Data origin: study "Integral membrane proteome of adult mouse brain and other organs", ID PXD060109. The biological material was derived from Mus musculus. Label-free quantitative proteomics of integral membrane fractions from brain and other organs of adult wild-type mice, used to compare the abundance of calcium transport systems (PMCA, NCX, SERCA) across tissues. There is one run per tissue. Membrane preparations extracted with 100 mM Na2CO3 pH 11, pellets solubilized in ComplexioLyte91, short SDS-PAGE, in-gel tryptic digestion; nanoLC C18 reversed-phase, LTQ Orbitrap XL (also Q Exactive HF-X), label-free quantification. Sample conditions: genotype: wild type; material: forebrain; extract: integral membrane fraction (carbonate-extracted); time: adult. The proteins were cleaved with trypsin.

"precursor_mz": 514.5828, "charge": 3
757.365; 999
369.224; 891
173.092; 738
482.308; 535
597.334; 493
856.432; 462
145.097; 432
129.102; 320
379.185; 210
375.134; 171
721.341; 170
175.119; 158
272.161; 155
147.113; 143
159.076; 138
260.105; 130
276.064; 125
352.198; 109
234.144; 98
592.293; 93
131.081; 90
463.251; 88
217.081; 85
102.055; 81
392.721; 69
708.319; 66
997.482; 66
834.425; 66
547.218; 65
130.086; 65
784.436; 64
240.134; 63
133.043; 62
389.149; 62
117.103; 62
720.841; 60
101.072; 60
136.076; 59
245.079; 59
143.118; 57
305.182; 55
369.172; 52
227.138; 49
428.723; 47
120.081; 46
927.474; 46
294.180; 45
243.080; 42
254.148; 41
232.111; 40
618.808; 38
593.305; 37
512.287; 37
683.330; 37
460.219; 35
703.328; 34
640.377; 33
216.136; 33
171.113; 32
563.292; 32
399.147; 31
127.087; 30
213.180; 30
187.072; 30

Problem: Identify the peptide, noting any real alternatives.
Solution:
  TGEEKYIEESAASK (confidence 99%)

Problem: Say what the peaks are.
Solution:
102.055 → immonium E
129.102 → y1-H2O
130.086 → y1-NH3
131.081 → a2
136.076 → immonium Y
147.113 → y1
159.076 → b2
216.136 → y2-H2O
234.144 → y2
305.182 → y3
399.147 → b4-H2O
463.251 → y5
563.292 → y10++
592.293 → y6
618.808 → y11-H2O++
683.330 → y12-H2O++
703.328 → y7-H2O
708.319 → b6
720.841 → y13++
721.341 → y7
834.425 → y8
997.482 → y9
Another precursor seems to contribute: TAVC[Carbamidomethyl]DIPPR, charge 2, m/z 514.76; its peaks: b2 173.092, y1 175.119, b3 272.161, y3 369.224, y4 482.308, b5 547.218, y5 597.334, y6 757.365, y7 856.432, y8 927.474